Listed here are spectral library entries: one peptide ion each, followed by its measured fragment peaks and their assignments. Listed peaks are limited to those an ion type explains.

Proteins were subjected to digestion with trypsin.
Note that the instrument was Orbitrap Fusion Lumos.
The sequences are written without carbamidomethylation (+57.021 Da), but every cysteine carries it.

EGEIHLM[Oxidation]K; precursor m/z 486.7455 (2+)
m/z 102.05 (I=36) = a1
m/z 110.07 (I=47) = H immonium
m/z 129.10 (I=100) = y1-H2O
m/z 130.09 (I=30) = y1-NH3
m/z 147.11 (I=64) = y1
m/z 159.08 (I=43) = a2
m/z 169.06 (I=32) = b2-H2O
m/z 187.07 (I=36) = b2
m/z 294.15 (I=38) = y2
m/z 298.10 (I=20) = b3-H2O
m/z 343.23 (I=28) = y3-CH4SO
m/z 407.23 (I=29) = y3
m/z 480.29 (I=33) = y4-CH4SO
m/z 544.29 (I=44) = y4
m/z 548.24 (I=76) = b5-H2O
m/z 661.33 (I=21) = b6-H2O
Confidence: near certain, 99%

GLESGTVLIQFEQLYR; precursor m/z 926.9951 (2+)
m/z 102.05 (I=5) = E immonium
m/z 143.12 (I=25) = a2
m/z 171.11 (I=14) = b2
m/z 175.12 (I=14) = y1
m/z 242.15 (I=3) = internal IQ
m/z 300.16 (I=4) = b3
m/z 338.18 (I=8) = y2
m/z 371.23 (I=3) = internal GTVL
m/z 405.18 (I=5) = internal QFE
m/z 451.27 (I=6) = y3
m/z 527.25 (I=7) = b6-H2O
m/z 562.30 (I=4) = y4-NH3
m/z 579.32 (I=15) = y4
m/z 626.31 (I=13) = b7-H2O
m/z 708.37 (I=8) = y5
m/z 739.39 (I=3) = b8-H2O
m/z 855.44 (I=32) = y6
m/z 965.47 (I=21) = y7-H2O
m/z 983.49 (I=61) = y7
m/z 1096.57 (I=81) = y8
m/z 1209.66 (I=100) = y9
m/z 1308.73 (I=34) = y10
m/z 1409.78 (I=12) = y11
m/z 1466.79 (I=11) = y12
m/z 1553.83 (I=15) = y13
Confidence: near certain, 99%

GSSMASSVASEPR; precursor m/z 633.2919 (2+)
m/z 104.05 (I=7) = M immonium
m/z 214.08 (I=27) = b3-H2O
m/z 219.08 (I=6) = internal SM
m/z 232.09 (I=10) = b3
m/z 255.15 (I=8) = y2-NH3
m/z 272.17 (I=36) = y2
m/z 488.24 (I=12) = y4
m/z 559.28 (I=49) = y5
m/z 658.35 (I=22) = y6
m/z 745.38 (I=41) = y7
m/z 832.41 (I=100) = y8
m/z 885.45 (I=14) = y9-H2O
m/z 903.45 (I=80) = y9
m/z 1034.49 (I=13) = y10
Confidence: near certain, 99%